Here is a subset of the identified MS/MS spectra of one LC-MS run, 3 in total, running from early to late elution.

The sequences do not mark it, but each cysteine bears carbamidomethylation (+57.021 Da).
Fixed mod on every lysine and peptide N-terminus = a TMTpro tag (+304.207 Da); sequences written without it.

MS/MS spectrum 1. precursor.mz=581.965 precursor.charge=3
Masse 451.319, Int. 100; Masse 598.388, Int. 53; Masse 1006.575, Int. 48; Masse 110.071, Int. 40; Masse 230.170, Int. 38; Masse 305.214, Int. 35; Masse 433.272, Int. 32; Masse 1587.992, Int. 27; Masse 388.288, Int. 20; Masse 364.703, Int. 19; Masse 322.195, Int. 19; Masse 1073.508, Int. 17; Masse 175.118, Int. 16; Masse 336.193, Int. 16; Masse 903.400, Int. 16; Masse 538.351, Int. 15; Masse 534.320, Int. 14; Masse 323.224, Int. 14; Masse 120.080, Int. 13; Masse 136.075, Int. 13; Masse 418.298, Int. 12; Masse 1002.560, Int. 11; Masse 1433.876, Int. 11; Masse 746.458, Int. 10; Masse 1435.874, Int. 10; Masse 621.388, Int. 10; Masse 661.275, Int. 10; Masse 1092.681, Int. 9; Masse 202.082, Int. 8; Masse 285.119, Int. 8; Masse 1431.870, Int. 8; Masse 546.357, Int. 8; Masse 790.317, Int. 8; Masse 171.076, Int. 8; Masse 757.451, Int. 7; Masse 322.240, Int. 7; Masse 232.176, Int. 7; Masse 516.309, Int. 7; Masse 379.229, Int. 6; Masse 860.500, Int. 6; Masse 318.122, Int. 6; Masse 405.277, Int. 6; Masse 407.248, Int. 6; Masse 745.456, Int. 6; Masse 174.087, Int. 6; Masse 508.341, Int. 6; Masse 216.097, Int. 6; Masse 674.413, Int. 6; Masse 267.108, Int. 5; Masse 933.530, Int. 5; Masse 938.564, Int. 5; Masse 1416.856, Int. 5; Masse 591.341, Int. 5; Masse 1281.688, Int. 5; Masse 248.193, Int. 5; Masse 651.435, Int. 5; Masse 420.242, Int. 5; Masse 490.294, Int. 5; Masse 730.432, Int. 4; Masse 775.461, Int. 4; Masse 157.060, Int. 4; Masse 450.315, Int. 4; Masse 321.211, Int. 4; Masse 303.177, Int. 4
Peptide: QTHGILEYYCR (prob. 0.99)
Fragment annotation:
Masse 451.319, Int. 100 ?; Masse 598.388, Int. 53 ?; Masse 1006.575, Int. 48 ?; Masse 110.071, Int. 40 immonium H; Masse 230.170, Int. 38 ?; Masse 305.214, Int. 35 tag ion; Masse 433.272, Int. 32 b1+; Masse 1587.992, Int. 27 ?; Masse 388.288, Int. 20 ?; Masse 364.703, Int. 19 b4++; Masse 322.195, Int. 19 ?; Masse 1073.508, Int. 17 y8+; Masse 175.118, Int. 16 y1+; Masse 336.193, Int. 16 b3++; Masse 903.400, Int. 16 y6+; Masse 538.351, Int. 15 ?; Masse 534.320, Int. 14 b2+; Masse 323.224, Int. 14 ?; Masse 120.080, Int. 13 ?; Masse 136.075, Int. 13 immonium Y; Masse 418.298, Int. 12 ?; Masse 1002.560, Int. 11 ?; Masse 1433.876, Int. 11 ?; Masse 746.458, Int. 10 ?; Masse 1435.874, Int. 10 ?; Masse 621.388, Int. 10 ?; Masse 661.275, Int. 10 y4+; Masse 1092.681, Int. 9 ?; Masse 202.082, Int. 8 ?; Masse 285.119, Int. 8 ?; Masse 1431.870, Int. 8 ?; Masse 546.357, Int. 8 ?; Masse 790.317, Int. 8 y5+; Masse 171.076, Int. 8 ?; Masse 757.451, Int. 7 ?; Masse 322.240, Int. 7 ?; Masse 232.176, Int. 7 ?; Masse 516.309, Int. 7 b2-H2O+; Masse 379.229, Int. 6 ?; Masse 860.500, Int. 6 ?; Masse 318.122, Int. 6 y2-NH3+; Masse 405.277, Int. 6 a1+; Masse 407.248, Int. 6 ?; Masse 745.456, Int. 6 ?; Masse 174.087, Int. 6 ?; Masse 508.341, Int. 6 ?; Masse 216.097, Int. 6 ?; Masse 674.413, Int. 6 ?; Masse 267.108, Int. 5 ?; Masse 933.530, Int. 5 ?; Masse 938.564, Int. 5 ?; Masse 1416.856, Int. 5 ?; Masse 591.341, Int. 5 ?; Masse 1281.688, Int. 5 ?; Masse 248.193, Int. 5 ?; Masse 651.435, Int. 5 ?; Masse 420.242, Int. 5 ?; Masse 490.294, Int. 5 ?; Masse 730.432, Int. 4 ?; Masse 775.461, Int. 4 ?; Masse 157.060, Int. 4 ?; Masse 450.315, Int. 4 ?; Masse 321.211, Int. 4 ?; Masse 303.177, Int. 4 ?

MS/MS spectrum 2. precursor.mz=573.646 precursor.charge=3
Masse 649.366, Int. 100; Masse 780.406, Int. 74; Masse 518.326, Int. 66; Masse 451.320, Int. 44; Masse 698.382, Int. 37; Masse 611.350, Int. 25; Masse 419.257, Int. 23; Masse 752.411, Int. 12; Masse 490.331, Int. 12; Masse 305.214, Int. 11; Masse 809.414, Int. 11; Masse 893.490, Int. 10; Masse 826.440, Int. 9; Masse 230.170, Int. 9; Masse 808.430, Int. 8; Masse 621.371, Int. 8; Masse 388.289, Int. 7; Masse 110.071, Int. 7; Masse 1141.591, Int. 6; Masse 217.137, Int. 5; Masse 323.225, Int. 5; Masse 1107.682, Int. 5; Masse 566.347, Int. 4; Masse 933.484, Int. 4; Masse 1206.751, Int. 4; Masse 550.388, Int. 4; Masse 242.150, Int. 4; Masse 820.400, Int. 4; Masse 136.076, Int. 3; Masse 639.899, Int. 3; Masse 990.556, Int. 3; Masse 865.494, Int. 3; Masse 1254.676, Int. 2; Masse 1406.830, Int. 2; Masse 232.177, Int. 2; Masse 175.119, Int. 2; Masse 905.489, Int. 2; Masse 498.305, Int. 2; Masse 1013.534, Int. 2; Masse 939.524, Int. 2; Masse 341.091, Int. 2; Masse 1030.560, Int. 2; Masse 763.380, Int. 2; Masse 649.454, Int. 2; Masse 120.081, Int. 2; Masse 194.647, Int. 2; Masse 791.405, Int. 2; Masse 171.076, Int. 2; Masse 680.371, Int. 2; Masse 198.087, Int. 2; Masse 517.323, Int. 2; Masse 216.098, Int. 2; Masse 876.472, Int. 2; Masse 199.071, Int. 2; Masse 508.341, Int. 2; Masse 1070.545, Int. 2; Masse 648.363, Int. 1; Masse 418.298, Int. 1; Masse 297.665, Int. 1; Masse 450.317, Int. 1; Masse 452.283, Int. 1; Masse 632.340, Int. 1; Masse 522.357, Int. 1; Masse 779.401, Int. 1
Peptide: NVMMIQSCK (prob. 0.99)
Fragment annotation:
Masse 649.366, Int. 100 b3+; Masse 780.406, Int. 74 b4+; Masse 518.326, Int. 66 b2+; Masse 451.320, Int. 44 y1+; Masse 698.382, Int. 37 y3+; Masse 611.350, Int. 25 y2+; Masse 419.257, Int. 23 b1+; Masse 752.411, Int. 12 a4+; Masse 490.331, Int. 12 a2+; Masse 305.214, Int. 11 tag ion; Masse 809.414, Int. 11 y4-NH3+; Masse 893.490, Int. 10 b5+; Masse 826.440, Int. 9 y4+; Masse 230.170, Int. 9 ?; Masse 808.430, Int. 8 y4-H2O+; Masse 621.371, Int. 8 a3+; Masse 388.289, Int. 7 ?; Masse 110.071, Int. 7 ?; Masse 1141.591, Int. 6 ?; Masse 217.137, Int. 5 ?; Masse 323.225, Int. 5 ?; Masse 1107.682, Int. 5 ?; Masse 566.347, Int. 4 ?; Masse 933.484, Int. 4 ?; Masse 1206.751, Int. 4 ?; Masse 550.388, Int. 4 ?; Masse 242.150, Int. 4 IQ internal; Masse 820.400, Int. 4 ?; Masse 136.076, Int. 3 ?; Masse 639.899, Int. 3 ?; Masse 990.556, Int. 3 ?; Masse 865.494, Int. 3 a5+; Masse 1254.676, Int. 2 ?; Masse 1406.830, Int. 2 ?; Masse 232.177, Int. 2 ?; Masse 175.119, Int. 2 ?; Masse 905.489, Int. 2 ?; Masse 498.305, Int. 2 ?; Masse 1013.534, Int. 2 ?; Masse 939.524, Int. 2 y5+; Masse 341.091, Int. 2 ?; Masse 1030.560, Int. 2 ?; Masse 763.380, Int. 2 b4-NH3+; Masse 649.454, Int. 2 ?; Masse 120.081, Int. 2 ?; Masse 194.647, Int. 2 ?; Masse 791.405, Int. 2 ?; Masse 171.076, Int. 2 ?; Masse 680.371, Int. 2 y3-H2O+; Masse 198.087, Int. 2 QS-H2O internal; Masse 517.323, Int. 2 ?; Masse 216.098, Int. 2 QS internal; Masse 876.472, Int. 2 b5-NH3+; Masse 199.071, Int. 2 ?; Masse 508.341, Int. 2 ?; Masse 1070.545, Int. 2 ?; Masse 648.363, Int. 1 ?; Masse 418.298, Int. 1 ?; Masse 297.665, Int. 1 y2-NH3++; Masse 450.317, Int. 1 ?; Masse 452.283, Int. 1 ?; Masse 632.340, Int. 1 b3-NH3+; Masse 522.357, Int. 1 ?; Masse 779.401, Int. 1 ?

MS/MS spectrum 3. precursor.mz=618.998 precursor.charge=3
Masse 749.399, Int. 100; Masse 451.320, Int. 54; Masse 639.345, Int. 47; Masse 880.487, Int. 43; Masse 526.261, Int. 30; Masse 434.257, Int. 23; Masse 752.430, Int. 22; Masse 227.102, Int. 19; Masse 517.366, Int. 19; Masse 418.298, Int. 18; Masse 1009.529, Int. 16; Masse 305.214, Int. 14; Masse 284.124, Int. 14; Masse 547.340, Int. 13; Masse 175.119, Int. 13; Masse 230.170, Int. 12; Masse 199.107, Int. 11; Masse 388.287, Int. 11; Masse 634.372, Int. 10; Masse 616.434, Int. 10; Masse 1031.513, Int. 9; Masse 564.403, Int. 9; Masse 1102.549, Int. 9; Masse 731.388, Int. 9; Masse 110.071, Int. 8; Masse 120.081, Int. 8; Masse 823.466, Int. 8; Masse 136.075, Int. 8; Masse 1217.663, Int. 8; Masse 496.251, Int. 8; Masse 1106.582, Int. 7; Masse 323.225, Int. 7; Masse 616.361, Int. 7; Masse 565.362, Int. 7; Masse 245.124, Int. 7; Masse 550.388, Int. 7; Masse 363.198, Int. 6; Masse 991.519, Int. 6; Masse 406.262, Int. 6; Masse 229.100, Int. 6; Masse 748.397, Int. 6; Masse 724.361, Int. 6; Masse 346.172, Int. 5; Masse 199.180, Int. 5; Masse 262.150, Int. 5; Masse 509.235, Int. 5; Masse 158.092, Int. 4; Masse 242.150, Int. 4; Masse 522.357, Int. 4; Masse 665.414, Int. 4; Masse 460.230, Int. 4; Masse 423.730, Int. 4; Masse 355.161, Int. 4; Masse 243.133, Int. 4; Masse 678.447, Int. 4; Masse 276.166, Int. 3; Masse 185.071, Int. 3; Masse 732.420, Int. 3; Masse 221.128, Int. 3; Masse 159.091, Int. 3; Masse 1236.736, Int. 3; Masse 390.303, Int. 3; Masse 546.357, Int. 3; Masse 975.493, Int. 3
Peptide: ELSDPEGAIIYTSR (prob. 0.99)
Fragment annotation:
Masse 749.399, Int. 100 b4+; Masse 451.320, Int. 54 ?; Masse 639.345, Int. 47 y5+; Masse 880.487, Int. 43 y8+; Masse 526.261, Int. 30 y4+; Masse 434.257, Int. 23 b1+; Masse 752.430, Int. 22 y6+; Masse 227.102, Int. 19 PE internal; Masse 517.366, Int. 19 ?; Masse 418.298, Int. 18 ?; Masse 1009.529, Int. 16 y9+; Masse 305.214, Int. 14 tag ion; Masse 284.124, Int. 14 PEG internal; Masse 547.340, Int. 13 b2+; Masse 175.119, Int. 13 y1+; Masse 230.170, Int. 12 ?; Masse 199.107, Int. 11 PE-CO internal; Masse 388.287, Int. 11 ?; Masse 634.372, Int. 10 b3+; Masse 616.434, Int. 10 ?; Masse 1031.513, Int. 9 ?; Masse 564.403, Int. 9 ?; Masse 1102.549, Int. 9 ?; Masse 731.388, Int. 9 b4-H2O+; Masse 110.071, Int. 8 ?; Masse 120.081, Int. 8 ?; Masse 823.466, Int. 8 y7+; Masse 136.075, Int. 8 immonium Y; Masse 1217.663, Int. 8 ?; Masse 496.251, Int. 8 ?; Masse 1106.582, Int. 7 y10+; Masse 323.225, Int. 7 ?; Masse 616.361, Int. 7 b3-H2O+; Masse 565.362, Int. 7 ?; Masse 245.124, Int. 7 y2-NH3+; Masse 550.388, Int. 7 ?; Masse 363.198, Int. 6 y3+; Masse 991.519, Int. 6 y9-H2O+; Masse 406.262, Int. 6 a1+; Masse 229.100, Int. 6 ?; Masse 748.397, Int. 6 ?; Masse 724.361, Int. 6 ?; Masse 346.172, Int. 5 y3-NH3+; Masse 199.180, Int. 5 ?; Masse 262.150, Int. 5 y2+; Masse 509.235, Int. 5 y4-NH3+; Masse 158.092, Int. 4 y1-NH3+; Masse 242.150, Int. 4 GAI internal; Masse 522.357, Int. 4 ?; Masse 665.414, Int. 4 ?; Masse 460.230, Int. 4 ?; Masse 423.730, Int. 4 ?; Masse 355.161, Int. 4 PEGA internal; Masse 243.133, Int. 4 ?; Masse 678.447, Int. 4 ?; Masse 276.166, Int. 3 ?; Masse 185.071, Int. 3 ?; Masse 732.420, Int. 3 ?; Masse 221.128, Int. 3 ?; Masse 159.091, Int. 3 ?; Masse 1236.736, Int. 3 ?; Masse 390.303, Int. 3 ?; Masse 546.357, Int. 3 ?; Masse 975.493, Int. 3 b6+

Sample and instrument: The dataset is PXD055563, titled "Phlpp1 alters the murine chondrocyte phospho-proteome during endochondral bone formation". The material is from Mus musculus. The proteins had been digested by trypsin. The instrument used was Orbitrap Fusion Lumos.